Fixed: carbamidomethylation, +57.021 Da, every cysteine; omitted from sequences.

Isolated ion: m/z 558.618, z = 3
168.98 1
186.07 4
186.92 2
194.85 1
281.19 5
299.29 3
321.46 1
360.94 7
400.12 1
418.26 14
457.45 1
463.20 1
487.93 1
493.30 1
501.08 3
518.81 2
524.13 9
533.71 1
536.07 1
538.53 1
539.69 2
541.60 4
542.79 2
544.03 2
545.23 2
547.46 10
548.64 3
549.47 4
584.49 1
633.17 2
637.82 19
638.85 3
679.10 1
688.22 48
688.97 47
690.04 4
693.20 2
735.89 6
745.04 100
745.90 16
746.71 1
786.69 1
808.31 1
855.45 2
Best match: GKITFYEDRGFQGR, probability 99%
Modified residues: none
Elemental formula: C75H112N22O22
Calculated monoisotopic mass: 1672.8322 Da
Bonds covered: 6 of 13
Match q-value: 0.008
Observed mass: 1672.832 Da
Order not shown by the fragments: G1-K2, Y6-E7, R9-R14
Ions assigned: b2 = 186.07, b3-H2O = 281.19, b3 = 299.29, y6^2+ = 360.94, y7^2+ = 418.26, b5 = 547.46, b5 13C = 548.64, y10^2+ = 637.82, y11^2+ = 688.22, y12-H2O^2+ = 735.89, y12^2+ = 745.04

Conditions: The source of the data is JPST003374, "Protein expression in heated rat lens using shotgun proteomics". The study asks how slightly raised temperature affects lens proteins, as a possible factor in nuclear cataract. Rat lenses were cultured at a normal temperature (35.0 °C) or a slightly warmer one (37.5 °C) and compared by label-free shotgun proteomics with spectral counting and Gene Ontology analysis. Conditions of this sample: material: lens. Digestion enzyme: trypsin. MS instrument: LTQ Orbitrap | fragmentation: CID. Low-resolution MS/MS; allow 0.5 m/z on fragment masses.